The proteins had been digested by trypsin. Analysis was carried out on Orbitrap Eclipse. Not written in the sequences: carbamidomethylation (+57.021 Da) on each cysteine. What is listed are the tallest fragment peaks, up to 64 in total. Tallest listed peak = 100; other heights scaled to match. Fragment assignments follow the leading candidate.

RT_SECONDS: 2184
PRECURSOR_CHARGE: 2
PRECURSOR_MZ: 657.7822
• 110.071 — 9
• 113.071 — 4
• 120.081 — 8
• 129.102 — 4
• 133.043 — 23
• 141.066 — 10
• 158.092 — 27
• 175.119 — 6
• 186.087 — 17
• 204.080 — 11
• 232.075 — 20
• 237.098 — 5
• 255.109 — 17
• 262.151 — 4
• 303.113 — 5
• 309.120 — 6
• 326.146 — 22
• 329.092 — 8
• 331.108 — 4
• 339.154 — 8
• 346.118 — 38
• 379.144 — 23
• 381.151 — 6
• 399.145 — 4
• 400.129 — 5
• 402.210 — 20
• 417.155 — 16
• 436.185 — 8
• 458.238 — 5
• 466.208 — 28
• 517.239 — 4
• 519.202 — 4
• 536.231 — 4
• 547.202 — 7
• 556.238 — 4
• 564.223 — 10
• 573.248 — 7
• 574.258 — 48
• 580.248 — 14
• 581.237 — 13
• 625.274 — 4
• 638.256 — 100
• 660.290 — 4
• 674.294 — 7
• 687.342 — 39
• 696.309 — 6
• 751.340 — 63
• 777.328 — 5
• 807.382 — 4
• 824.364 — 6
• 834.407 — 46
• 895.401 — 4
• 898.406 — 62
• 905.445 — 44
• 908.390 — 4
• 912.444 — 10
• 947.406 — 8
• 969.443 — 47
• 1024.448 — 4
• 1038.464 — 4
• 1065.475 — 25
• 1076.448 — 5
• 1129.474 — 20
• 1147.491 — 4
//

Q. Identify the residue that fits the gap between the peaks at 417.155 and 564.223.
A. Observed difference: 147.068. Matching residue: phenylalanine (F). Residue mass: 147.068.

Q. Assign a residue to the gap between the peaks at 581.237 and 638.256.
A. The separation is 57.019, consistent with glycine (G) at residue mass 57.021.

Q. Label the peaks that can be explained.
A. 175.12 is y1 +R, 262.15 is y2 +S, 466.21 is y4 +GM(ox), 581.24 is y5 +D, 638.26 is y6 +G, 751.34 is y7 +L, 898.41 is y8 +F, 969.44 is y9 +A, 1129.47 is y10 +C, 186.09 is b2 +NA, 346.12 is b3 +C, 417.16 is b4 +A, 564.22 is b5 +F, 402.21 is y4-CH4SO, 517.24 is y5-CH4SO, 574.26 is y6-CH4SO, 687.34 is y7-CH4SO, 834.41 is y8-CH4SO, 905.45 is y9-CH4SO, 1065.48 is y10-CH4SO, 556.24 is y10-H2O 2+, 329.09 is b3-NH3, 399.15 is b4-H2O, 400.13 is b4-NH3, 547.20 is b5-NH3, 158.09 is a2, 536.23 is a5, 204.08 is internal AC-CO, 232.08 is internal AC, 303.11 is internal ACA, 379.14 is internal CAF, 120.08 is Imm-F, 133.04 is Imm-C(cam)

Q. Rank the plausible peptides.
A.
1. NACAFLGDGM(ox)SR | 99%
Another precursor seems to contribute: AQHGDAPFAELCTHCEK [z=3] - 436.19 is y3, 573.25 is y4, 580.25 is b6, 674.29 is y5, 824.36 is b8, 895.40 is b9, 947.41 is y7, 1024.45 is b10, 1076.45 is y8, 1147.49 is y9